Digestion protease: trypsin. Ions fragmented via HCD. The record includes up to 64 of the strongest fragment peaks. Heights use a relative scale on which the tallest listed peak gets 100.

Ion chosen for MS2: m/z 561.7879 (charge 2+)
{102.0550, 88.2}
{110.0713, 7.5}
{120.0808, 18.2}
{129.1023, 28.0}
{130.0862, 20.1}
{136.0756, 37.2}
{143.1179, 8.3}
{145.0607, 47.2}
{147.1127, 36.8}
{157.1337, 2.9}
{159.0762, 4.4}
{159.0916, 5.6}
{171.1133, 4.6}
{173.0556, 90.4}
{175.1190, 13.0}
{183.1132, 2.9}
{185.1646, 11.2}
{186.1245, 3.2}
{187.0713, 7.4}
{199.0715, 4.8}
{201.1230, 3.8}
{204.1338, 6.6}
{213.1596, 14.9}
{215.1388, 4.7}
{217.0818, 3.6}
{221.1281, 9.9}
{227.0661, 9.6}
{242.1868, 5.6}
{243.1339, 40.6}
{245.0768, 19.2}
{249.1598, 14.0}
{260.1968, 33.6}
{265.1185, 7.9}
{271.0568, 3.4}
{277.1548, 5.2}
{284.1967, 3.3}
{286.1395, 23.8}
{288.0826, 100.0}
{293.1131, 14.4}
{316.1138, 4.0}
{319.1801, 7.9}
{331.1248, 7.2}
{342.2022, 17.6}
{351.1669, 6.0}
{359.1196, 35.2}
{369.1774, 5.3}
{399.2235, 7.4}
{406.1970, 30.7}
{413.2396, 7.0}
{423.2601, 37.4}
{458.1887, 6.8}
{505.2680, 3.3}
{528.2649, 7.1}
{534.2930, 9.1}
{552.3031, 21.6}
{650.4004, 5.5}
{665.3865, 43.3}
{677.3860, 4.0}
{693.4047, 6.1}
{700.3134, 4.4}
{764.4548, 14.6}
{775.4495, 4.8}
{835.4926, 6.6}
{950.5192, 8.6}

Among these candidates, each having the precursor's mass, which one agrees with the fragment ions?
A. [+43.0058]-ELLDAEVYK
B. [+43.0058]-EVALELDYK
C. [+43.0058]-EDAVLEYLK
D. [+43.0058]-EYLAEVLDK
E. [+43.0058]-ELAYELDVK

C - [+43.0058]-EDAVLEYLK. A count of matched b and y ions gives 5 for A, 3 for B, 13 for C, 3 for D and 4 for E.

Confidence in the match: almost certain, 99%
Interpreted peaks: imm E at 102.0550, y1-H2O+ at 129.1023, y1-NH3+ at 130.0862, imm Y at 136.0756, internal AV-CO at 143.1179, a1+ at 145.0607, y1+ at 147.1127, internal DA-CO at 159.0762, internal AV at 171.1133, b1+ at 173.0556, internal VL-CO at 185.1646, internal DA at 187.0713, internal VL at 213.1596, internal LE-CO at 215.1388, y2-H2O+ at 242.1868, internal LE at 243.1339, internal YL-CO at 249.1598, y2+ at 260.1968, internal EY-CO at 265.1185, internal YL at 277.1548, internal AVL at 284.1967, internal DAV at 286.1395, b2+ at 288.0826, internal EY at 293.1131, a3+ at 331.1248, internal VLE at 342.2022, b3+ at 359.1196, internal DAVL at 399.2235, internal LEY at 406.1970, internal AVLE at 413.2396, y3+ at 423.2601, b4+ at 458.1887, internal VLEY at 505.2680, y4-H2O+ at 534.2930, y4+ at 552.3031, y5+ at 665.3865, b6+ at 700.3134, y6+ at 764.4548, y7+ at 835.4926, y8+ at 950.5192